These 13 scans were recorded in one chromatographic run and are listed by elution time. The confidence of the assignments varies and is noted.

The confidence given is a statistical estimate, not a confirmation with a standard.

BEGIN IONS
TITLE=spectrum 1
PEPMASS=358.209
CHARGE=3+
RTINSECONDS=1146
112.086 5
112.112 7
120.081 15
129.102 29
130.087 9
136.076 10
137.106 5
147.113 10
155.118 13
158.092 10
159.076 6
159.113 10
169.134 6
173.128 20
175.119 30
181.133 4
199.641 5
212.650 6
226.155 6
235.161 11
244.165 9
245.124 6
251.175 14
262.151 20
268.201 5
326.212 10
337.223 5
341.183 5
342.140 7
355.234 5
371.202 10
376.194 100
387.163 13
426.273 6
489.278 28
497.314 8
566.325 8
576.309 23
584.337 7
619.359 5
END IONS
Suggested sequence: [+26.0157]-LKSAASLNSR
Confidence: 85%
Mods: an acetaldehyde adduct on the N-terminus; Cleavages seen: 8 of 9
Ion assignments: R-NH3 immonium (112.086), a1 (112.112), y1-NH3 (158.092), int(SA) (159.076), y1 (175.119), y2-NH3 (245.124), b2-NH3 (251.175), y2 (262.151), b2 (268.201), b3-H2O (337.223), b3 (355.234), y3 (376.194), b4 (426.273), y4 (489.278), b6-H2O (566.325), y5 (576.309), b6 (584.337)

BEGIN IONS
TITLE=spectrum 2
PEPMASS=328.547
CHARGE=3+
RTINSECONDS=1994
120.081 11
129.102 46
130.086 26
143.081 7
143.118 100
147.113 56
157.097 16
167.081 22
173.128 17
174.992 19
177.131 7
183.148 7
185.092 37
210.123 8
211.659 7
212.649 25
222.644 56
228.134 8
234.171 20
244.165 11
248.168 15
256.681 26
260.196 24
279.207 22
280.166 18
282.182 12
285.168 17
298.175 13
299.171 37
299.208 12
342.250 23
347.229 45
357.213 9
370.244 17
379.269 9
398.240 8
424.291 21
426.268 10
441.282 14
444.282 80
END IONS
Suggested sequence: [+57.0215]-IKAAVPSIK
Confidence: 55%
Other possibilities: IK[+57.0215]AAVPSIK (prob. 15%)
These differ only in where the modification sits.
Ion assignments (top candidate): y1-H2O (129.102), y1-NH3 (130.086), int(AA) (143.081), a1 (143.118), y1 (147.113), int(PS-CO) (157.097), int(PS-H2O) (167.081), int(PS) (185.092), y4 2+ (222.644), y2 (260.196), int(PSI-H2O) (280.166), b2-NH3 (282.182), int(PSI) (298.175), b2 (299.208), a3 (342.250), y3 (347.229), b3 (370.244), y4-H2O (426.268), b4 (441.282), y4 (444.282)

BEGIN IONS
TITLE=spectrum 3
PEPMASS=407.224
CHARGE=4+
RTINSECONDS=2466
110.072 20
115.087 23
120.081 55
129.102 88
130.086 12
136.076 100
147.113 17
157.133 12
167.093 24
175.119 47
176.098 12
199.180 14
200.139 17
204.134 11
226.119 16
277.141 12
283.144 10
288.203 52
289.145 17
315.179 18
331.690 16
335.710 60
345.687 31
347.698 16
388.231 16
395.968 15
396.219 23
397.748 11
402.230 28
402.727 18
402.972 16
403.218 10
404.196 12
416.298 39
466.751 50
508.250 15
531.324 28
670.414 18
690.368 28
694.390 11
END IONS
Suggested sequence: [+57.0215]-HRPELIEYDKLR
Confidence: 35%
Other possibilities: H[+57.0215]RPELIEYDKLR (prob. 30%)
These differ only in where the modification sits.
Ion assignments (top candidate): H immonium (110.072), Y immonium (136.076), a1 (167.093), y1 (175.119), b2 2+ (176.098), y3-NH3 2+ (200.139), y2 (288.203), b4 2+ (289.145), b5 2+ (345.687), y5 2+ (347.698), b6 2+ (402.230), y6-H2O 2+ (403.218), b9 3+ (404.196), y3 (416.298), b7 2+ (466.751), y4 (531.324), b5 (690.368), y5 (694.390)

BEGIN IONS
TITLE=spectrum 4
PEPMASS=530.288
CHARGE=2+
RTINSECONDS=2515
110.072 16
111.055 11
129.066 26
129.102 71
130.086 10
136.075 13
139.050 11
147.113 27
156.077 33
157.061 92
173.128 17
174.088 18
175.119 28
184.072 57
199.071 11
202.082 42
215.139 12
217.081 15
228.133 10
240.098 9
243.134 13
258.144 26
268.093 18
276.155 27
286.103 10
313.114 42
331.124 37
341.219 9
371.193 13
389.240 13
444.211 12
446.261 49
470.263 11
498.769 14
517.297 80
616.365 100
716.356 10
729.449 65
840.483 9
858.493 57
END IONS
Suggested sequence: [+57.0215]-GSEIVAGLEK
Confidence: 70%
Ion assignments: int(AG) (129.066), y1-H2O (129.102), y1-NH3 (130.086), y1 (147.113), a2 (174.088), b2-H2O (184.072), int(SE-H2O) (199.071), b2 (202.082), int(EI-CO) (215.139), int(SE) (217.081), int(VAG) (228.133), int(EI) (243.134), y2-H2O (258.144), y2 (276.155), b3-H2O (313.114), b3 (331.124), int(IVAG) (341.219), int(AGLE) (371.193), y3 (389.240), b4 (444.211), y4 (446.261), y5 (517.297), y6 (616.365), y7 (729.449), y8-H2O (840.483), y8 (858.493)

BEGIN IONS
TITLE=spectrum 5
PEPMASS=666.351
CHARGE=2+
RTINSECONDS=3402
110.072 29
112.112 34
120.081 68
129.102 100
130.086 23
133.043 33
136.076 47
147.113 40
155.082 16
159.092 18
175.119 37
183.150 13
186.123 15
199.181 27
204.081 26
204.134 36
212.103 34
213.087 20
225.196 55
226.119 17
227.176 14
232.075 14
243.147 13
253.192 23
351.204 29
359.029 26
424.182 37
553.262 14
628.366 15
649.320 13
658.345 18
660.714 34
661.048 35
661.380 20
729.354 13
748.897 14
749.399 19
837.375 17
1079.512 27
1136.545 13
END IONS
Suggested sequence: [+26.0157]-ILNKQQDDFGK
Confidence: 85%
Mods: an acetaldehyde adduct on the N-terminus; Cleavages seen: 5 of 10
Ion assignments: a1 (112.112), F immonium (120.081), y1-H2O (129.102), y1-NH3 (130.086), y1 (147.113), y2-H2O (186.123), y2 (204.134), a2 (225.196), b2 (253.192), y3 (351.204), y7 (837.375), y9 (1079.512)

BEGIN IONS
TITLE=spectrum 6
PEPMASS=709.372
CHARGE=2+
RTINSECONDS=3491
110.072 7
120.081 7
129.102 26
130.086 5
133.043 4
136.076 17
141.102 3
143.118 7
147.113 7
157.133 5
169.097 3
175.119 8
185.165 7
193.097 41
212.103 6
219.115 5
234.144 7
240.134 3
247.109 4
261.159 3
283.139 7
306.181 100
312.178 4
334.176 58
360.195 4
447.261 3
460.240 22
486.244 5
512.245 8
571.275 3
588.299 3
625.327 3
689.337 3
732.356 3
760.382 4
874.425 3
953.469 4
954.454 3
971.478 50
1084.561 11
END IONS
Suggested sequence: [+57.0215]-YLIPNATQPESK
Confidence: 70%
Ion assignments: y1-H2O (129.102), y1-NH3 (130.086), Y immonium (136.076), y1 (147.113), a1 (193.097), int(PN) (212.103), y2 (234.144), int(PNA) (283.139), a2 (306.181), b2 (334.176), b3 (447.261), y4 (460.240), y9 2+ (486.244), int(PNATQ) (512.245), y5-NH3 (571.275), y5 (588.299), y7 (760.382), y8 (874.425), y9-H2O (953.469), y9-NH3 (954.454), y9 (971.478), y10 (1084.561)

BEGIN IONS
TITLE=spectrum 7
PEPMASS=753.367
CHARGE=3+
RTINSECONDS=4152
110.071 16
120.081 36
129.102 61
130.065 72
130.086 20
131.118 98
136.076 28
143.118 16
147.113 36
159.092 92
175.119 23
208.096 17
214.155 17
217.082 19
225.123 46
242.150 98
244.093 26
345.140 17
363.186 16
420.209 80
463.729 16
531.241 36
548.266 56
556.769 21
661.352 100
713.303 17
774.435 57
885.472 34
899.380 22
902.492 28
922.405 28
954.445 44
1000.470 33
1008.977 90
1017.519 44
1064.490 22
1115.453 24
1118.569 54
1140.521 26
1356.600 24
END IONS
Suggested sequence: LQSGTH[+57.0215]C[+57.0215]LWTDQLLQGSEK
Confidence: 70%
Ion assignments: H immonium (110.071), y1-H2O (129.102), y1-NH3 (130.086), y1 (147.113), W immonium (159.092), a2 (214.155), int(TD) (217.082), b2-NH3 (225.123), b2 (242.150), int(DQ) (244.093), int(TDQ) (345.140), y3 (363.186), y4 (420.209), y5-NH3 (531.241), y5 (548.266), y6 (661.352), y7 (774.435), y8-NH3 (885.472), y8 (902.492), b8 (954.445), y17-NH3 2+ (1000.470), y17 2+ (1008.977), y9 (1017.519), y18-NH3 2+ (1064.490), y10 (1118.569), b9 (1140.521), b11 (1356.600)

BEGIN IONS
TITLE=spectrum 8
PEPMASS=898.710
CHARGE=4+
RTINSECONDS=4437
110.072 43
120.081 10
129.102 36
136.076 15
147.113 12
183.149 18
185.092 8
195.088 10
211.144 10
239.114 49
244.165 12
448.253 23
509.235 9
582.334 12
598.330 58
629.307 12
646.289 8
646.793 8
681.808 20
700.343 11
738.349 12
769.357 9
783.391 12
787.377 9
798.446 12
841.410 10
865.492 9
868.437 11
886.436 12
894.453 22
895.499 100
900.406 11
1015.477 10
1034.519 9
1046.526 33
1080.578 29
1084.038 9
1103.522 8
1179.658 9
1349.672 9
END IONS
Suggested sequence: HTFSGVASVESSSGEAFHVGKTPIVGQPSIP[+15.9949]GGPVR
Confidence: 35%
Ion assignments: H immonium (110.072), F immonium (120.081), int(PI-CO) (183.149), int(PS) (185.092), int(PI) (211.144), b2 (239.114), y9 2+ (448.253), y6 (598.330), b6 (629.307), b7 (700.343), b8-H2O (769.357), b8 (787.377), y8 (798.446), b9-H2O (868.437), b9 (886.436), prec-NH3 4+ (894.453), y9 (895.499), b18-H2O 2+ (900.406), b10 (1015.477), y11 (1080.578), y12 (1179.658)

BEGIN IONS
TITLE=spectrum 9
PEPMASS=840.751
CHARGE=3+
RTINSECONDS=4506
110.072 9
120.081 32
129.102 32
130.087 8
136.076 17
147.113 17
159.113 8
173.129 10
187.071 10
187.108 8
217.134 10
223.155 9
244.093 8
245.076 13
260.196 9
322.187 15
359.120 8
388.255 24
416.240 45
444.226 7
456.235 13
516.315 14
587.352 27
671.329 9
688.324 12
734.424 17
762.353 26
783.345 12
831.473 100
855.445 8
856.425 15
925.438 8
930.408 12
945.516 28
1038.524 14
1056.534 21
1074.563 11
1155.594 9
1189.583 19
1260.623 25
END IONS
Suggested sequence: unknown

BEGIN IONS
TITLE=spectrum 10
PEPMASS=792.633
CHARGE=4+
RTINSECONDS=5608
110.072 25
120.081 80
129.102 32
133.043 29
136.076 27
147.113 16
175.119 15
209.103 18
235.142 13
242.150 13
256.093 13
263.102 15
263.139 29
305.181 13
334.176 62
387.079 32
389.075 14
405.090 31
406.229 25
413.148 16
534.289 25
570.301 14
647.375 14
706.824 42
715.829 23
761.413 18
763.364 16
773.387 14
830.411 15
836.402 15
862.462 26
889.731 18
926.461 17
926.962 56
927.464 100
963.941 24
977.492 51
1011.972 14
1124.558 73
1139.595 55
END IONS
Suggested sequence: no peptide assigned

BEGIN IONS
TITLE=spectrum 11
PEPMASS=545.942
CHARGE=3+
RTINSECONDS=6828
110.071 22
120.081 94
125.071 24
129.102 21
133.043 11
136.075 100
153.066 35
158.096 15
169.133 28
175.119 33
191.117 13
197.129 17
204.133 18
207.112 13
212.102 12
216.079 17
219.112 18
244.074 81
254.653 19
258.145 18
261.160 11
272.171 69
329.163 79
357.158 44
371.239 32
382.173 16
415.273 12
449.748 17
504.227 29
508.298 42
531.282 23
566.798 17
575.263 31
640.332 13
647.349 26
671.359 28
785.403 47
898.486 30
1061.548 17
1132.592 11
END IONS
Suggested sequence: [+26.0157]-C[+57.0215]GIFAYLNYHVPR
Confidence: 90%
Mods: an acetaldehyde adduct on the N-terminus and carbamidomethylation on C1; Cleavages seen: 11 of 12
Ion assignments: H immonium (110.071), F immonium (120.081), C(cam) immonium (133.043), Y immonium (136.075), int(VP-CO) (169.133), y1 (175.119), int(FA-CO) (191.117), int(VP) (197.129), a2 (216.079), int(FA) (219.112), b2 (244.074), y4 2+ (254.653), int(IF) (261.160), y2 (272.171), a3 (329.163), b3 (357.158), y3 (371.239), int(FAY) (382.173), y7 2+ (449.748), b4 (504.227), y4 (508.298), y8 2+ (531.282), y9 2+ (566.798), b5 (575.263), y10 2+ (640.332), y5 (671.359), y6 (785.403), y7 (898.486), y8 (1061.548), y9 (1132.592)

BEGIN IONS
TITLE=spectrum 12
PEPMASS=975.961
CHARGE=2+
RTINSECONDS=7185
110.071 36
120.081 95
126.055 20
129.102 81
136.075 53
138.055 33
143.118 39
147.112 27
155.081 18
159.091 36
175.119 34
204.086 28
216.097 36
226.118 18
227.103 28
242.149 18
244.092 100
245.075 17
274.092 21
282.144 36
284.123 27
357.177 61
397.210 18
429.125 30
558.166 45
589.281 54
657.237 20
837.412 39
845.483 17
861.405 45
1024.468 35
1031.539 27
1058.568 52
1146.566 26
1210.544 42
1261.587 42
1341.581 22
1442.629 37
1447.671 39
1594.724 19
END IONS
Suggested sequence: [+57.0215]-GELFWDDGESLEVLER
Confidence: 70%
Ion assignments: F immonium (120.081), W immonium (159.091), y1 (175.119), a2 (216.097), b2 (244.092), b3 (357.177), y9 (1031.539), y10 (1146.566), y11 (1261.587), y12 (1447.671), y13 (1594.724)

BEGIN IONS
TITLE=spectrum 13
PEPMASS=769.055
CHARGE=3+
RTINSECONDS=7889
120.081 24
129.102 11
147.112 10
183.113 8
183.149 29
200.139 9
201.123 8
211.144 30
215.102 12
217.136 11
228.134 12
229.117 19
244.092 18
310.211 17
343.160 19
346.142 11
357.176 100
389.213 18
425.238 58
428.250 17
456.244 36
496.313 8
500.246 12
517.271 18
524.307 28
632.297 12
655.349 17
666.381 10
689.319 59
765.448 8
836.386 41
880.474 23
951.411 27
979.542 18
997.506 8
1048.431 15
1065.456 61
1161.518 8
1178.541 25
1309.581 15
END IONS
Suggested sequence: IDQVPIVDVM[+15.9949]INDFGDQNQK selected as M+1
Confidence: 90%
Mods: oxidation on M10; Cleavages seen: 16 of 19
Ion assignments: F immonium (120.081), y1-H2O (129.102), y1 (147.112), int(PI-CO) (183.149), int(QV-CO) (200.139), a2 (201.123), int(PI) (211.144), int(VD) (215.102), int(QV) (228.134), b2 (229.117), int(DQ) (244.092), int(VPI) (310.211), int(DQV) (343.160), b3 (357.176), y3 (389.213), int(PIVD) (425.238), a4 (428.250), b4 (456.244), y4-NH3 (500.246), y4 (517.271), int(PIVDV) (524.307), y5 (632.297), b6 (666.381), y6 (689.319), b7 (765.448), y7 (836.386), b8 (880.474), y8 (951.411), b9 (979.542), y9-NH3 (1048.431), y9 (1065.456), y10-NH3 (1161.518), y10 (1178.541)

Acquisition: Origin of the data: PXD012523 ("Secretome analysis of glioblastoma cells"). The sample was obtained from Homo sapiens. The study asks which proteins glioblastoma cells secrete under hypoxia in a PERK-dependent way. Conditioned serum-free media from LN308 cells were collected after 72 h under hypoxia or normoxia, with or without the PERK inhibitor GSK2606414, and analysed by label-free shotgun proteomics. Recorded for this sample: strain: LN308 glioblastoma cell line; material: conditioned medium (secretome); medium: serum-free DMEM; extract: ethanol-precipitated proteins, tryptic digest. Proteins were cut into peptides with trypsin. Spectra were acquired by HCD fragmentation; the instrument was Q Exactive.